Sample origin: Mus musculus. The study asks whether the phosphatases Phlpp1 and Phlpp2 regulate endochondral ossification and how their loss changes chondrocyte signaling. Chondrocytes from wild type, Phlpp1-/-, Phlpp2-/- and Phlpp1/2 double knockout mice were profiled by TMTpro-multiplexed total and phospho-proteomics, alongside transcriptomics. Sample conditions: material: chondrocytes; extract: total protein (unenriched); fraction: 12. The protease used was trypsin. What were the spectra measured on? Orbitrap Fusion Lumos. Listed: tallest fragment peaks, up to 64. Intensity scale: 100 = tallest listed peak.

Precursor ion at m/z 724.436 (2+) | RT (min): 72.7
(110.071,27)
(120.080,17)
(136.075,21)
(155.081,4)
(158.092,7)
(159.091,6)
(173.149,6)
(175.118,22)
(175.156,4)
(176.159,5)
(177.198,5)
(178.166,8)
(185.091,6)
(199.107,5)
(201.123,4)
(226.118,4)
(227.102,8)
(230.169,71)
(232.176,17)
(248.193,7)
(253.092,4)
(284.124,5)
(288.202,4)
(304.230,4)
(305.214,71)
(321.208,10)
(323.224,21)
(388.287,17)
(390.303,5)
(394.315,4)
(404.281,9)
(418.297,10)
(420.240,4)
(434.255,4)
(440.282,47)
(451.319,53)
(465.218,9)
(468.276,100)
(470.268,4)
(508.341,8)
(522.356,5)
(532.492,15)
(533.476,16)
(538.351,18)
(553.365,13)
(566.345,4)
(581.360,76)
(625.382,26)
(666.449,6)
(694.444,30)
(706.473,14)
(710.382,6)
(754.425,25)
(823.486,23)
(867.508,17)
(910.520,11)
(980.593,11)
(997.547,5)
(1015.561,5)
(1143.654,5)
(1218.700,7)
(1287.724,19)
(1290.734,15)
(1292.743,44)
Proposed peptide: [TMTpro]-YLIESSK[TMTpro]
Match probability: 0.99
Mods: a TMTpro tag on the N-terminus and a TMTpro tag on K7; Calculated monoisotopic mass: 1446.8579 Da; Matched intensity: 52%; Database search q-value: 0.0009; Protein: UDP-glucose:glycoprotein glucosyltransferase 1 (Uggt2, E9Q4X2); Organism: Mus musculus; Residues the ladder does not order: none
Peak identities: 451.319 y1, 538.351 y2, 625.382 y3, 754.425 y4, 867.508 y5, 434.255 y5^2, 980.593 y6, 468.276 b1, 581.360 b2, 694.444 b3, 823.486 b4, 910.520 b5, 997.547 b6, 440.282 a1, 553.365 a2, 666.449 a3, 136.075 Imm-Y, 305.214 cleaved tag